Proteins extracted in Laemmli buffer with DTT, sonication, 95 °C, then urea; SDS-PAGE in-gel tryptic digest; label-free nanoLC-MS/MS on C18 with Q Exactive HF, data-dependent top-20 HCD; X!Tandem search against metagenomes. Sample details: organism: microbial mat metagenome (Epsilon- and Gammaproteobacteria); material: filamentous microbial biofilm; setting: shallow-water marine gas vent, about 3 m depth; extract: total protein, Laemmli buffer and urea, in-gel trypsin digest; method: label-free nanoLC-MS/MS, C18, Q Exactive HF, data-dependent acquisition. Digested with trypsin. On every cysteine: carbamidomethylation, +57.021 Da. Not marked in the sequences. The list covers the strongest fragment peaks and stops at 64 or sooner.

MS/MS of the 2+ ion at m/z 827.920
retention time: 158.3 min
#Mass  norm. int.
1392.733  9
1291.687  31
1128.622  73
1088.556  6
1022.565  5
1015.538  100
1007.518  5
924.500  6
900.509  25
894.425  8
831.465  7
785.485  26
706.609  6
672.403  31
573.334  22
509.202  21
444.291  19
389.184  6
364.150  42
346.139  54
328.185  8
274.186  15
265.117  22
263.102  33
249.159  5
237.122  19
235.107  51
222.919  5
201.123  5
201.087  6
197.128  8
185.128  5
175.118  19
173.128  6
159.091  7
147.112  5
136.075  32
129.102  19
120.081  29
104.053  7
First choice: DFTYIDDIVEGIVR (0.99)
Mods: none | Calculated monoisotopic mass: 1653.8250 Da | Explained intensity: 84% | Bonds covered: 11 of 13 | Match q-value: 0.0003 | Observed mass: 1653.825 Da
Assigned peaks: imm. F (120.081); imm. Y (136.075); y1 (175.118); a2 (235.107); TY-CO internal (237.122); b2 (263.102); TY internal (265.117); y2 (274.186); DIV internal (328.185); b3-H2O (346.139); b3 (364.150); y4 (444.291); b4-H2O (509.202); y5 (573.334); y6 (672.403); y7 (785.485); y8 (900.509); y9 (1015.538); y10 (1128.622); y11 (1291.687); y12 (1392.733)